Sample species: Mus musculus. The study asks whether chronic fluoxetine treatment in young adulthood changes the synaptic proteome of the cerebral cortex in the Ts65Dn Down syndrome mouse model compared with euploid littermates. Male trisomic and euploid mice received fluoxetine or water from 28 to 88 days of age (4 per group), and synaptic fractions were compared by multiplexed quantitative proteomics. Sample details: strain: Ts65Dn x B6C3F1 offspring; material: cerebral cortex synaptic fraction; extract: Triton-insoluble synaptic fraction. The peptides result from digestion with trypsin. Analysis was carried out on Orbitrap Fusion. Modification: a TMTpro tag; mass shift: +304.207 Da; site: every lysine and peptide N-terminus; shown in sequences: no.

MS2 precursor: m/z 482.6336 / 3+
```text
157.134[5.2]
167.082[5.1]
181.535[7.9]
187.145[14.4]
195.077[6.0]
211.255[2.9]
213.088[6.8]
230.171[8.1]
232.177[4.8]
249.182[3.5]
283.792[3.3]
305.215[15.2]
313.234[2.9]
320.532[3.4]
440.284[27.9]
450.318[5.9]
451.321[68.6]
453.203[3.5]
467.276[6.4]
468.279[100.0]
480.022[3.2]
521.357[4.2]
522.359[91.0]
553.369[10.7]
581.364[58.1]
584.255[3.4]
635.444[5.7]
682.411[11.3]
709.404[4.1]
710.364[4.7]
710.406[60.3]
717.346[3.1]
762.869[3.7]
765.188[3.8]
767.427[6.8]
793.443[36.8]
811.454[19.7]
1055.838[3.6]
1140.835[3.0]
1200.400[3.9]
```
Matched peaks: y1 +K = 451.321, y2 +A = 522.359, y3 +L = 635.444, b1 +Y = 468.279, b2 +I = 581.364, b3 +E = 710.406, b4 +T = 811.454, b4-H2O = 793.443, a1 = 440.284, a2 = 553.369, a3 = 682.411, tag ion = 305.215
Matches: {"YIETLAK": "secure, 99%"}
Modifications: only the fixed ones; Molecular formula: C55[13C]14H114N10[15N]4O18; Precursor error: +0.2 ppm; Cleavages seen: 6 of 6; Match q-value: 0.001; Precursor neutral mass: 1444.879 Da; Residues whose order the peaks leave open: none